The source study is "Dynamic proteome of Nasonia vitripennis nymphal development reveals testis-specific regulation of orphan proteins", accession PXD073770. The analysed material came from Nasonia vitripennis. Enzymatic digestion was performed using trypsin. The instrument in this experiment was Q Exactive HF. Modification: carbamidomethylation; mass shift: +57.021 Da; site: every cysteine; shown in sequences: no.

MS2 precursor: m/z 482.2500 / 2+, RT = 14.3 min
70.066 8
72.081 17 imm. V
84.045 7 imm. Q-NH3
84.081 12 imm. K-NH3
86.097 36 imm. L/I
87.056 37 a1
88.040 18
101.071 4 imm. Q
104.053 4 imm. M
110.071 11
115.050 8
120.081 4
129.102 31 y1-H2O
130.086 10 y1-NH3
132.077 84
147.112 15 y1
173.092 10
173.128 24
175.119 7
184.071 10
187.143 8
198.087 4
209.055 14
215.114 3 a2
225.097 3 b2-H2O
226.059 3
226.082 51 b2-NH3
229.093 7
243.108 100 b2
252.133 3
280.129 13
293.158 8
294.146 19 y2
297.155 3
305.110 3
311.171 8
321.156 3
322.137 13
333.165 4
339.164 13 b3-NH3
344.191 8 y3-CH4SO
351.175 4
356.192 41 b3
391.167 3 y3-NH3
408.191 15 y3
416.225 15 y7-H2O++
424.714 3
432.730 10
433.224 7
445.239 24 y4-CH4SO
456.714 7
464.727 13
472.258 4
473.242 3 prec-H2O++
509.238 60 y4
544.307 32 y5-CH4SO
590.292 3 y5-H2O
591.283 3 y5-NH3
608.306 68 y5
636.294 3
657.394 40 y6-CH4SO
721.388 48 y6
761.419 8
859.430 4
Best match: NQLVTNM[Oxidation]K
Confidence: near certain, 99%
Competing matches: none
Modifications: oxidation on M7 | Calculated mass: 962.4855 Da | Mass error: -0.1 ppm | Explained intensity: 68% | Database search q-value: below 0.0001 | Precursor neutral mass: 962.485 Da | Stretches of unproven order: N1-Q2